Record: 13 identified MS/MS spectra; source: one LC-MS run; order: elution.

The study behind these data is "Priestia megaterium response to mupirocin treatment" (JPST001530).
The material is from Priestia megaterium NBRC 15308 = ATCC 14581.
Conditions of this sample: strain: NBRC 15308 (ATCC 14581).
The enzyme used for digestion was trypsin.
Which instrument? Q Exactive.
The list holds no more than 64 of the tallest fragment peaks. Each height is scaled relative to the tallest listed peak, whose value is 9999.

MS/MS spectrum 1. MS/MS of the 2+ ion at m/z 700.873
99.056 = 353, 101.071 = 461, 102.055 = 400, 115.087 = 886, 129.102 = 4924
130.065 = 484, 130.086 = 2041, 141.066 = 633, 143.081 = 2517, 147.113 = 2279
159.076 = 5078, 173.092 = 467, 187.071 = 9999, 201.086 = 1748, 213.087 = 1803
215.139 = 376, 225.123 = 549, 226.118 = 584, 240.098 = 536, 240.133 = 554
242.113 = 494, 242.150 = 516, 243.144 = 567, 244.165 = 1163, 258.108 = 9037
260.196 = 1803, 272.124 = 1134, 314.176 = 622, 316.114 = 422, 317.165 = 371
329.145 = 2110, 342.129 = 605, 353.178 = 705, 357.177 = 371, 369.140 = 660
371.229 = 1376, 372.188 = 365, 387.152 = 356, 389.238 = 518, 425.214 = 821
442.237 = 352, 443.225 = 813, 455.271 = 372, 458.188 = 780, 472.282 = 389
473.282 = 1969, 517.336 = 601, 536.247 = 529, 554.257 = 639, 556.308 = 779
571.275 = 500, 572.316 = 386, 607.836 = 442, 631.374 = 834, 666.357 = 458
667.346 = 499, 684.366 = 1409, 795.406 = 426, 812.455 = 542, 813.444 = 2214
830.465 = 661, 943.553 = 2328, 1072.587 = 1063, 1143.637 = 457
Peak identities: 147.113 -> y1 +K | 260.196 -> y2 +L | 389.238 -> y3 +E | 517.336 -> y4 +K | 631.374 -> y5 +N | 830.465 -> y7 +QA | 943.553 -> y8 +L | 472.282 -> y8++ | 1072.587 -> y9 +E | 1143.637 -> y10 +A | 572.316 -> y10++ | 607.836 -> y11++ +A | 187.071 -> b2 +DA | 258.108 -> b3 +A | 329.145 -> b4 +A | 458.188 -> b5 +E | 571.275 -> b6 +L | 129.102 -> y1-H2O | 130.086 -> y1-NH3 | 371.229 -> y3-H2O | 812.455 -> y7-H2O | 813.444 -> y7-NH3 | 240.098 -> b3-H2O | 159.076 -> a2 | 115.087 -> int(AA-CO) | 143.081 -> int(AA) | 173.092 -> int(AE-CO) | 201.086 -> int(AE) | 242.150 -> int(LQ) | 243.144 -> int(NK) | 272.124 -> int(AAE) | 372.188 -> int(NKE) | 442.237 -> int(QANK) | 443.225 -> int(ANKE) | 101.071 -> imm(Q) | 102.055 -> imm(E)
Possible sequences:
1. DAAAELQANKELK [99%]
Mods: none
Calculated mass: 1399.7307 Da
Share of listed intensity explained: 76%
Protein's organism: Priestia megaterium

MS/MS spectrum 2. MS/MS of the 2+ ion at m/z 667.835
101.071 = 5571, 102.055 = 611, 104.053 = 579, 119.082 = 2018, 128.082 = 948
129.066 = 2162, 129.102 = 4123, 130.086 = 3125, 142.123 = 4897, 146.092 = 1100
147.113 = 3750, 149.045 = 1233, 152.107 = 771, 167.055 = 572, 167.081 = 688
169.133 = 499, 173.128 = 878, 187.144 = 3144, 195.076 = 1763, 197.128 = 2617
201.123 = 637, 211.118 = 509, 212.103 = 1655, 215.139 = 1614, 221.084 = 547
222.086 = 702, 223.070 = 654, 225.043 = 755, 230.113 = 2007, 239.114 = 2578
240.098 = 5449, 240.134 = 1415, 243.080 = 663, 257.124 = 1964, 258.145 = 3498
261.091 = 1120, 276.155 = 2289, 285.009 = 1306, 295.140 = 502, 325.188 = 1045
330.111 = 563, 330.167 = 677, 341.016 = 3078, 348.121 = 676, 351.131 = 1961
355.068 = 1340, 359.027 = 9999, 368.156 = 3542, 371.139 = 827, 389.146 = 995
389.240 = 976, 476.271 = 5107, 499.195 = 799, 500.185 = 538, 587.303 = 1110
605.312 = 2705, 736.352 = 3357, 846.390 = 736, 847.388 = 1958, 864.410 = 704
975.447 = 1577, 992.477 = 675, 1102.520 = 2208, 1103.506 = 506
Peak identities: 147.113 -> y1 +K | 276.155 -> y2 +E | 389.240 -> y3 +L | 476.271 -> y4 +S | 605.312 -> y5 +E | 736.352 -> y6 +M | 864.410 -> y7 +Q | 992.477 -> y8 +Q | 215.139 -> b2 +IT | 129.102 -> y1-H2O | 130.086 -> y1-NH3 | 258.145 -> y2-H2O | 587.303 -> y5-H2O | 847.388 -> y7-NH3 | 975.447 -> y8-NH3 | 1102.520 -> y9-H2O | 1103.506 -> y9-NH3 | 197.128 -> b2-H2O | 325.188 -> b3-H2O | 187.144 -> a2 | 330.111 -> int(MES-H2O) | 330.167 -> int(ESL) | 348.121 -> int(MES) | 371.139 -> int(QME-H2O) | 389.146 -> int(QME) | 101.071 -> imm(Q) | 102.055 -> imm(E) | 104.053 -> imm(M)
Possible sequences:
1. ITQQQMESLEK [99%]
Mods: none
Calculated mass: 1333.6548 Da
Share of listed intensity explained: 48%
Protein's organism: Priestia megaterium

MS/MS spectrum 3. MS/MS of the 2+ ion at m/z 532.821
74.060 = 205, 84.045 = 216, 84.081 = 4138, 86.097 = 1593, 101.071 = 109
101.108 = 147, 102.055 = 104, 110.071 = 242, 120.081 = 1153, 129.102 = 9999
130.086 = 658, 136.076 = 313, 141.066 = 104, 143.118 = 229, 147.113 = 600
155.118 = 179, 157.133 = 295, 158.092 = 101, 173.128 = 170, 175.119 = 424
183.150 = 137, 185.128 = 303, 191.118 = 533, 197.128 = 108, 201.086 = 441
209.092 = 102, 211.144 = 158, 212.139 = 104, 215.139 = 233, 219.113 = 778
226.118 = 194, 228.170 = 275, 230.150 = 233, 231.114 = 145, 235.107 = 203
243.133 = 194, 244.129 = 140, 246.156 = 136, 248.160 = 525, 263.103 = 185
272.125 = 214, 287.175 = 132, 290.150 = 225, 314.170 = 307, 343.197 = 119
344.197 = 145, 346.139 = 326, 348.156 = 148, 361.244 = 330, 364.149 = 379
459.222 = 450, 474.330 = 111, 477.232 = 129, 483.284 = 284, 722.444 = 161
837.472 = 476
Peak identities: 147.113 -> y1 +K | 248.160 -> y2 +T | 361.244 -> y3 +L | 474.330 -> y4 +L | 722.444 -> y6 +FT | 837.472 -> y7 +D | 483.284 -> y8++ +K | 228.170 -> b2 +VK | 343.197 -> b3 +D | 129.102 -> y1-H2O | 130.086 -> y1-NH3 | 230.150 -> y2-H2O | 211.144 -> b2-NH3 | 346.139 -> int(DFT-H2O) | 364.149 -> int(DFT) | 477.232 -> int(DFTL) | 74.060 -> imm(T) | 84.081 -> imm(K-NH3) | 86.097 -> imm(L/I) | 101.108 -> imm(K) | 120.081 -> imm(F)
Possible sequences:
1. VKDFTLLTK [99%]
Mods: none
Calculated mass: 1063.6277 Da
Share of listed intensity explained: 73%
Protein's organism: Priestia megaterium

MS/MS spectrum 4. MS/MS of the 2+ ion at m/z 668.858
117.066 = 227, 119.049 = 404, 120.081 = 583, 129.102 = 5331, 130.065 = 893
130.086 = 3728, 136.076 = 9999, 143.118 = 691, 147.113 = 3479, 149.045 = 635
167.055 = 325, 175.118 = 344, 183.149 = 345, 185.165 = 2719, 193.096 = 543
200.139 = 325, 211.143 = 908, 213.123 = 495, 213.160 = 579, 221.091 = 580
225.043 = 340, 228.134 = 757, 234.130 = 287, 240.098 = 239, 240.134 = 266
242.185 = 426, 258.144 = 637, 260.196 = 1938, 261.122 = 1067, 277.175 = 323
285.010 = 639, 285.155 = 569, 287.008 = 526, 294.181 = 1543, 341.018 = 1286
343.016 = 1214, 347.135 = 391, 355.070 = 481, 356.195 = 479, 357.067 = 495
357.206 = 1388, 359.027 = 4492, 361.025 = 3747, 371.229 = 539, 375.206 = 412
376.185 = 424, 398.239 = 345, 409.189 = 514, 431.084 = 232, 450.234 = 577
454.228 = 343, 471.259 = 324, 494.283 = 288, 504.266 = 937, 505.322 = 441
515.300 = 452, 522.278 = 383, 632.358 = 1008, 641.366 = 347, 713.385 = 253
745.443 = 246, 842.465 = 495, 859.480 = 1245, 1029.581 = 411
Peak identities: 147.113 -> y1 +K | 260.196 -> y2 +I | 504.266 -> y4 +DE | 632.358 -> y5 +K | 745.443 -> y6 +L | 859.480 -> y7 +N | 1029.581 -> y9 +GL | 515.300 -> y9++ | 129.102 -> y1-H2O | 130.086 -> y1-NH3 | 242.185 -> y2-H2O | 371.229 -> y3-H2O | 842.465 -> y7-NH3 | 347.135 -> b4-H2O | 117.066 -> a2 | 285.155 -> int(GLN) | 398.239 -> int(GLNL) | 136.076 -> imm(Y)
Possible sequences:
1. SGYGLNLKDEIK [99%]
Mods: none
Calculated mass: 1335.7034 Da
Share of listed intensity explained: 47%
Protein's organism: Priestia megaterium

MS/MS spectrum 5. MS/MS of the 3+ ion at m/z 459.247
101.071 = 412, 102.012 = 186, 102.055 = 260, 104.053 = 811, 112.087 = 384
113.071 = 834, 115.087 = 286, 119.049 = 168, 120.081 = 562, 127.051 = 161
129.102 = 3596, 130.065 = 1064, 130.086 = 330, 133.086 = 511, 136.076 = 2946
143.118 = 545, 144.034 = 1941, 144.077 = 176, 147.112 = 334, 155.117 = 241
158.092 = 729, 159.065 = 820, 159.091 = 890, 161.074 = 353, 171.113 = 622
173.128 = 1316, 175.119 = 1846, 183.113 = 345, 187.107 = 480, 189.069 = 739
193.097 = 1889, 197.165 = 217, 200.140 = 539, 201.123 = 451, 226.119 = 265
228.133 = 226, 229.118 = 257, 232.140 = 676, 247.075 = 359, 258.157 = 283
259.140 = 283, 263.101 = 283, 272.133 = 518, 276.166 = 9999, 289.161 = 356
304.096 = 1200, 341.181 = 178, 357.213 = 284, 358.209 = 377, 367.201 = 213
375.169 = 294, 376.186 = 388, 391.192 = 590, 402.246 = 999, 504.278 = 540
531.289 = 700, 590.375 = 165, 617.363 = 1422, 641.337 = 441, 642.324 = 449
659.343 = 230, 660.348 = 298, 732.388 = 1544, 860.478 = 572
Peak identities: 175.119 -> y1 +R | 276.166 -> y2 +T | 391.192 -> y3 +D | 504.278 -> y4 +I | 617.363 -> y5 +I | 732.388 -> y6 +D | 860.478 -> y7 +K | 171.113 -> b2 +LG | 158.092 -> y1-NH3 | 258.157 -> y2-H2O | 259.140 -> y2-NH3 | 143.118 -> a2 | 304.096 -> int(GMD) | 104.053 -> imm(M) | 112.087 -> imm(R-NH3)
Possible sequences:
1. LGMDVKDIIDTR [99%]
Mods: none
Calculated mass: 1374.7177 Da
Share of listed intensity explained: 42%
Protein's organism: Priestia megaterium
Apparently also in the isolation window: KLDFLVQELNR, charge 3, m/z 458.93; its peaks: 289.161 -> y2 | 357.213 -> b3 | 402.246 -> y3 | 531.289 -> y4 | 659.343 -> y5

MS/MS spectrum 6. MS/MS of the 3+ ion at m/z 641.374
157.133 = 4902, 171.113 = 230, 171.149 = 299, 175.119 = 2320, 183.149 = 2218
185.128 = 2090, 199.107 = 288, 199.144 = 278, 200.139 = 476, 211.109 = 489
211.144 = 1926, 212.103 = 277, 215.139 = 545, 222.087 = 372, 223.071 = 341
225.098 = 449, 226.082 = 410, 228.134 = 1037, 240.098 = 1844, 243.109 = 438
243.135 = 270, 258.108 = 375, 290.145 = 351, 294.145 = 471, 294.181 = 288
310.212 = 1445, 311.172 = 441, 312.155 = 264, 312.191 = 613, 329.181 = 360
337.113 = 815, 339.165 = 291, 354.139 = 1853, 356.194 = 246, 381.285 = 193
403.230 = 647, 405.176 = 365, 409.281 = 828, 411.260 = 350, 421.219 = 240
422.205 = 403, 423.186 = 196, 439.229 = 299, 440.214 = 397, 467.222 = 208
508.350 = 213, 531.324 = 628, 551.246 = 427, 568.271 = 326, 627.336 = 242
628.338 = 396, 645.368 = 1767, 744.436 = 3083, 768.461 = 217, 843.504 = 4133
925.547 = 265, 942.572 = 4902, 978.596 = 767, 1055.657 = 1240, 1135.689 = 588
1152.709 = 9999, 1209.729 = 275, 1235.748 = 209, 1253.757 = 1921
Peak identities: 175.119 -> y1 +R | 290.145 -> y2 +D | 403.230 -> y3 +I | 531.324 -> y4 +K | 645.368 -> y5 +N | 744.436 -> y6 +V | 843.504 -> y7 +V | 942.572 -> y8 +V | 1055.657 -> y9 +I | 1152.709 -> y10 +P | 1253.757 -> y11 +T | 185.128 -> b2 +AL | 628.338 -> y5-NH3 | 925.547 -> y8-NH3 | 1135.689 -> y10-NH3 | 1235.748 -> y11-H2O | 157.133 -> a2 | 171.113 -> int(TP-CO) | 171.149 -> int(VV-CO) | 183.149 -> int(PI-CO) | 199.107 -> int(TP) | 199.144 -> int(VV) | 200.139 -> int(NL-CO) | 211.144 -> int(PI) | 215.139 -> int(LT) | 228.134 -> int(NL) | 240.098 -> int(EQ-H2O) | 243.109 -> int(QN) | 243.135 -> int(LE) | 258.108 -> int(EQ) | 294.181 -> int(LTP-H2O) | 310.212 -> int(PIV) | 311.172 -> int(NLT-H2O) | 312.191 -> int(LTP) | 329.181 -> int(NLT) | 356.194 -> int(QNL) | 409.281 -> int(PIVV) | 411.260 -> int(TPIV) | 508.350 -> int(PIVVV)
Possible sequences:
1. ALEQNLTPIVVVNKIDR [99%]
Mods: none
Calculated mass: 1921.0997 Da
Share of listed intensity explained: 84%
Protein's organism: Priestia megaterium

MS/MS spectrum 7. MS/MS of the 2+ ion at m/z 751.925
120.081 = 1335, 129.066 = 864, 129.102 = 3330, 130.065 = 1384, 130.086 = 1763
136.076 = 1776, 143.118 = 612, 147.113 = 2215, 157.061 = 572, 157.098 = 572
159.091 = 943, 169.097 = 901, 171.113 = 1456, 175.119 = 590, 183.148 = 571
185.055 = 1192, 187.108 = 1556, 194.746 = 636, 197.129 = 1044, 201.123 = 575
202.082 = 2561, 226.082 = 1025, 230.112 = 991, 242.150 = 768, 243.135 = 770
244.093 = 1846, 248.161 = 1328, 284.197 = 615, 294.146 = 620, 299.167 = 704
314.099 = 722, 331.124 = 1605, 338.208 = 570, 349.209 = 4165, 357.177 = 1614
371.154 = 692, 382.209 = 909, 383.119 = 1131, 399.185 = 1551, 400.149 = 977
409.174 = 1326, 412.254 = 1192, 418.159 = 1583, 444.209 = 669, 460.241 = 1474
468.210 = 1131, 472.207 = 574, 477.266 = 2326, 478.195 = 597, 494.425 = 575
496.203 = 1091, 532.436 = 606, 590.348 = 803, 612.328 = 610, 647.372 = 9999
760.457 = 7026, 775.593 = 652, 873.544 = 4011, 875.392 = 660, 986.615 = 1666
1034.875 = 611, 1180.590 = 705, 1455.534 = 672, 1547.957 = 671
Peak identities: 147.113 -> y1 +K | 248.161 -> y2 +T | 349.209 -> y3 +T | 477.266 -> y4 +Q | 590.348 -> y5 +L | 647.372 -> y6 +G | 760.457 -> y7 +L | 873.544 -> y8 +L | 986.615 -> y9 +L | 187.108 -> b2 +VS | 129.102 -> y1-H2O | 130.086 -> y1-NH3 | 460.241 -> y4-NH3 | 169.097 -> b2-H2O | 371.154 -> b4-NH3 | 143.118 -> int(LG-CO) | 171.113 -> int(LG) | 202.082 -> int(SN) | 226.082 -> int(NE-H2O) | 230.112 -> int(QT) | 242.150 -> int(LQ) | 243.135 -> int(EL) | 244.093 -> int(NE) | 284.197 -> int(LLG) | 331.124 -> int(SNE) | 357.177 -> int(NEL) | 412.254 -> int(LGLQ) | 418.159 -> int(SSNE) | 444.209 -> int(SNEL)
Possible sequences:
1. VSSNELLLGLQTTK [99%]
Mods: none
Calculated mass: 1501.8352 Da
Share of listed intensity explained: 67%
Protein's organism: Priestia megaterium

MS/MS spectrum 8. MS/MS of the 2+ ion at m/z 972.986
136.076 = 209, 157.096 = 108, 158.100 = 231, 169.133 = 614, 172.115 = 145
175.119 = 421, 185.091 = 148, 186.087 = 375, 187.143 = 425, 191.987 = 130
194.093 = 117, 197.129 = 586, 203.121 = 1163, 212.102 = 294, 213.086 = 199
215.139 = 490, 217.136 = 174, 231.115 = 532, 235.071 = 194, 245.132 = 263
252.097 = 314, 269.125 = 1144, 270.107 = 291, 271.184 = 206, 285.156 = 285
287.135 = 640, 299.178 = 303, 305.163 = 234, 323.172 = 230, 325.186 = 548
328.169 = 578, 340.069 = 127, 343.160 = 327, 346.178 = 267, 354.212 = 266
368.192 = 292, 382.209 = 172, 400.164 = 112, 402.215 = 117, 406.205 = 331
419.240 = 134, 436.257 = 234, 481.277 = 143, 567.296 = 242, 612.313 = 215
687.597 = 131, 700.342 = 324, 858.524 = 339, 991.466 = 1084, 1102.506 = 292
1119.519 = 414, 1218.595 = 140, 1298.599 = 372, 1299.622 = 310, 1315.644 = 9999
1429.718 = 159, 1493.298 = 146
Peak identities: 175.119 -> y1 +R | 700.342 -> y5 | 991.466 -> y8 +GAY | 1119.519 -> y9 +Q | 1218.595 -> y10 +V | 1315.644 -> y11 +P | 231.115 -> b2 +MV | 1102.506 -> y9-NH3 | 612.313 -> b6-H2O | 203.121 -> a2 | 157.096 -> int(VG) | 169.133 -> int(PV-CO) | 186.087 -> int(GQ) | 187.143 -> int(TI-CO) | 197.129 -> int(PV) | 215.139 -> int(TI) | 269.125 -> int(GQT-H2O) | 285.156 -> int(VGQ) | 287.135 -> int(GQT) | 325.186 -> int(PVQ) | 382.209 -> int(PVQG) | 136.076 -> imm(Y)
Possible sequences:
1. MVGQTIPVQGAYFNYTR [90%]
Mods: none
Calculated mass: 1943.9564 Da
Share of listed intensity explained: 71%
Protein's organism: Priestia megaterium

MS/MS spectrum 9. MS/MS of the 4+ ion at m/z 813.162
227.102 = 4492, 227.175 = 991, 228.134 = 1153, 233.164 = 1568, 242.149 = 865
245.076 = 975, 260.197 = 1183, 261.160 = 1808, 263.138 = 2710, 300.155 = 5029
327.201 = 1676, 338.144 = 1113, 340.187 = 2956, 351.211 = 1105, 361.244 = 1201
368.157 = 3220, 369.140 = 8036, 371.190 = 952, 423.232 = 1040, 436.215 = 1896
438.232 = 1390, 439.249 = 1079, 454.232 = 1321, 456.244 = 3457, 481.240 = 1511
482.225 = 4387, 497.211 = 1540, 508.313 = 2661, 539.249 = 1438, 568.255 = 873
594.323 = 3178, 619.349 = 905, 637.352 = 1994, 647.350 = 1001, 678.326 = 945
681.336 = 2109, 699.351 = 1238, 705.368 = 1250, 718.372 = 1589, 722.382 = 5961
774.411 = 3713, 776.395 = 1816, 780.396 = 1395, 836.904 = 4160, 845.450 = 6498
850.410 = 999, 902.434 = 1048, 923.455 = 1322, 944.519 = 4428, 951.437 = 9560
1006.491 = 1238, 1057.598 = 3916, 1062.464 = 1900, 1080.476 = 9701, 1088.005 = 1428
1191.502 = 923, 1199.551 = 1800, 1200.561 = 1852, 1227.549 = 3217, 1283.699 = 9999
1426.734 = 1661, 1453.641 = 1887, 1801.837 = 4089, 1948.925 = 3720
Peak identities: 260.197 -> y2 +IK | 361.244 -> y3 +T | 508.313 -> y4 +F | 637.352 -> y5 +E | 774.411 -> y6 +H | 845.450 -> y7 +A | 423.232 -> y7++ | 944.519 -> y8 +V | 1057.598 -> y9 +L | 1283.699 -> y11 +PE | 594.323 -> b11++ | 619.349 -> y5-H2O | 368.157 -> b4-H2O | 369.140 -> b4-NH3 | 481.240 -> b5-H2O | 482.225 -> b5-NH3 | 722.382 -> b7-H2O | 1426.734 -> b13-H2O | 836.904 -> b15-H2O++ | 1801.837 -> b16-H2O | 1948.925 -> b17-H2O | 1088.005 -> b19-H2O++ | 227.102 -> int(PE) | 227.175 -> int(LL) | 242.149 -> int(LQ) | 245.076 -> int(DE) | 300.155 -> int(GEL) | 338.144 -> int(AHE) | 340.187 -> int(PEL) | 351.211 -> int(PPR) | 371.190 -> int(AGEL) | 647.350 -> int(PELVAH) | 705.368 -> int(PPRPEQ)
Possible sequences:
1. QAGELLQPPRPEQMDEFPELVAHEFTIK [90%]
Mods: none
Calculated mass: 3248.6176 Da
Share of listed intensity explained: 60%
Protein's organism: Priestia megaterium

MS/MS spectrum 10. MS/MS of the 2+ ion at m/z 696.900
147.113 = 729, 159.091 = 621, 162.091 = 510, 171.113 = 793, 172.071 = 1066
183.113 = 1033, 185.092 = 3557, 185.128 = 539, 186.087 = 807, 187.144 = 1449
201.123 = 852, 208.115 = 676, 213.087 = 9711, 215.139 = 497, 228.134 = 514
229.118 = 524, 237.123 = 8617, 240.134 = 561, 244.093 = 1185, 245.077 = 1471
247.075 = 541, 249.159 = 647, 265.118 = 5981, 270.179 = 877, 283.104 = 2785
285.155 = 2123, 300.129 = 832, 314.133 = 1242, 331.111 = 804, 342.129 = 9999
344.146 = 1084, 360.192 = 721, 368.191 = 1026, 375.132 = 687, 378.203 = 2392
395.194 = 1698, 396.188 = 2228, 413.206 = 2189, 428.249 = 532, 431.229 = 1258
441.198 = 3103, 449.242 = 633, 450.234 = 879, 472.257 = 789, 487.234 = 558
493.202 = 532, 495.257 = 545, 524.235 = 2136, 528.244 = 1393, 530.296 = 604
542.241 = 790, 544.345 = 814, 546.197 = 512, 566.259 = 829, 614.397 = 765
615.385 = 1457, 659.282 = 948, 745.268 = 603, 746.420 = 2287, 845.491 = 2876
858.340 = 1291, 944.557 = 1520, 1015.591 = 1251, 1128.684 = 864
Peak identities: 147.113 -> y1 +K | 544.345 -> y5 | 615.385 -> y6 +A | 746.420 -> y7 +M | 845.491 -> y8 +V | 944.557 -> y9 +V | 1015.591 -> y10 +A | 1128.684 -> y11 +L | 265.118 -> b2 +TY | 378.203 -> b3 +L | 449.242 -> b4 +A | 428.249 -> y4-NH3 | 360.192 -> b3-H2O | 431.229 -> b4-H2O | 530.296 -> b5-H2O | 237.123 -> a2 | 285.155 -> int(AVN)
Possible sequences:
1. TYLAVVMAVNALK [99%]
Mods: none
Calculated mass: 1391.7847 Da
Share of listed intensity explained: 34%
Protein's organism: Priestia megaterium

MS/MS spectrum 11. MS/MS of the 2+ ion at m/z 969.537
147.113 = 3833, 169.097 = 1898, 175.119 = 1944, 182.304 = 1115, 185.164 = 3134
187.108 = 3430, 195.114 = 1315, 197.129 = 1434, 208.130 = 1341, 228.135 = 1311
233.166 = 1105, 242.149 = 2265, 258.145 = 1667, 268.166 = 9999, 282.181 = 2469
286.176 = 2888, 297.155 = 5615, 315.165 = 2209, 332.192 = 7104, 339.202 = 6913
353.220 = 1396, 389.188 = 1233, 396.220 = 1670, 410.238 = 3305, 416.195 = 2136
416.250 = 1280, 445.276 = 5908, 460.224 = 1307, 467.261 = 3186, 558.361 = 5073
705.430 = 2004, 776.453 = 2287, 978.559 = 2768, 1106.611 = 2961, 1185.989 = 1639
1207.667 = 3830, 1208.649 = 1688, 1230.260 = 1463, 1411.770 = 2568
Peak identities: 147.113 -> y1 +K | 332.192 -> y3 +GQ | 445.276 -> y4 +I | 558.361 -> y5 +L | 705.430 -> y6 +F | 978.559 -> y9 +TTA | 1106.611 -> y11 +GA | 1207.667 -> y12 +T | 1411.770 -> y14 +GF | 187.108 -> b2 +VS | 286.176 -> b3 +V | 258.145 -> y2-NH3 | 315.165 -> y3-NH3 | 169.097 -> b2-H2O | 268.166 -> b3-H2O | 242.149 -> int(IGA)
Possible sequences:
1. VSVIGAGFTGATTAFLIGQK [99%]
Mods: none
Calculated mass: 1937.0622 Da
Share of listed intensity explained: 55%
Protein's organism: Priestia megaterium

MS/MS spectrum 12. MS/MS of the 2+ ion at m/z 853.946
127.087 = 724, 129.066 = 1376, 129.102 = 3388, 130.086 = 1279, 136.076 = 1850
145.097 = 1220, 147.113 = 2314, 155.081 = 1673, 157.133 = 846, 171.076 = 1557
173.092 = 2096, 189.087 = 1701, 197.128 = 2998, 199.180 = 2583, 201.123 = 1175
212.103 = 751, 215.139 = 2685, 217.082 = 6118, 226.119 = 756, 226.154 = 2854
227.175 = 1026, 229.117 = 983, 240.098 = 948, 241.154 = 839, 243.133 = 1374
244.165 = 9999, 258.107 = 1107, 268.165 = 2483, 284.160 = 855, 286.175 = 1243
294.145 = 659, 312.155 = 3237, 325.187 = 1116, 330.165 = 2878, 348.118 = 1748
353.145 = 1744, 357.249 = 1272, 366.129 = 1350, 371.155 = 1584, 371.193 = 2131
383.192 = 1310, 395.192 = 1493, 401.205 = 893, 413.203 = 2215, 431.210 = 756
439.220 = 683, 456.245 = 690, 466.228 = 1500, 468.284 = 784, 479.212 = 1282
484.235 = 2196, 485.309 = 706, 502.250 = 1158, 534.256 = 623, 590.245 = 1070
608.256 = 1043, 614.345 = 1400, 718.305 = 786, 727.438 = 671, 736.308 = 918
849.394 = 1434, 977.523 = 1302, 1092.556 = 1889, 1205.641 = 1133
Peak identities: 147.113 -> y1 +K | 244.165 -> y2 +P | 357.249 -> y3 +I | 485.309 -> y4 +Q | 614.345 -> y5 +E | 727.438 -> y6 +L | 977.523 -> y8 +SY | 1092.556 -> y9 +D | 1205.641 -> y10 +I | 217.082 -> b2 +TD | 330.165 -> b3 +L | 431.210 -> b4 +T | 502.250 -> b5 +A | 129.102 -> y1-H2O | 130.086 -> y1-NH3 | 226.154 -> y2-H2O | 468.284 -> y4-NH3 | 312.155 -> b3-H2O | 413.203 -> b4-H2O | 484.235 -> b5-H2O | 189.087 -> a2 | 145.097 -> int(TA-CO) | 155.081 -> int(TA-H2O) | 173.092 -> int(TA) | 197.128 -> int(LT-H2O) | 201.123 -> int(DL-CO) | 215.139 -> int(LT) | 229.117 -> int(DL) | 240.098 -> int(EQ-H2O) | 243.133 -> int(LE) | 258.107 -> int(EQ) | 268.165 -> int(LTA-H2O) | 286.175 -> int(LTA) | 348.118 -> int(DSY-H2O) | 366.129 -> int(DSY) | 371.193 -> int(LEQ) | 401.205 -> int(DLTA) | 479.212 -> int(IDSY) | 534.256 -> int(YLEQ) | 136.076 -> imm(Y)
Possible sequences:
1. TDLTAIDSYLEQIPK [99%]
Mods: none
Calculated mass: 1705.8774 Da
Share of listed intensity explained: 74%
Protein's organism: Priestia megaterium

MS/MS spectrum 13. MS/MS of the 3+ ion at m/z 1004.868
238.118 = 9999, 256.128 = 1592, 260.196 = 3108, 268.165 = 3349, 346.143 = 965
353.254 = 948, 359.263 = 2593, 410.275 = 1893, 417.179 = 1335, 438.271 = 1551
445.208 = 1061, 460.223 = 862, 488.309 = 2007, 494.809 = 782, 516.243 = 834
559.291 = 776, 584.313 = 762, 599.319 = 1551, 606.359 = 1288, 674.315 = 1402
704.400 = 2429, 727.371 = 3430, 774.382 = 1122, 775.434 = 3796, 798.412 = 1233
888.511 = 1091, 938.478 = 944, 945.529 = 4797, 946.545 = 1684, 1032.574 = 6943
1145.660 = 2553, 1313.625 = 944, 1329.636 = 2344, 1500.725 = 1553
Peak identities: 260.196 -> y2 +LK | 359.263 -> y3 +V | 488.309 -> y4 +E | 704.400 -> y6 +CL | 775.434 -> y7 +A | 888.511 -> y8 +I | 945.529 -> y9 +G | 1032.574 -> y10 +S | 1145.660 -> y11 +L | 268.165 -> b3 +VAP | 438.271 -> b5 +LG | 606.359 -> b7 +PA | 410.275 -> a5 | 238.118 -> int(PAS-H2O) | 256.128 -> int(PAS) | 346.143 -> int(CLE) | 417.179 -> int(ACLE) | 445.208 -> int(CLEV) | 599.319 -> int(PLGPAY)
Possible sequences:
1. VAPLGPAYQAGTMAGNPASILSGIACLEVLK [90%]
Mods: none
Calculated mass: 3011.5824 Da
Share of listed intensity explained: 73%
Protein's organism: Priestia megaterium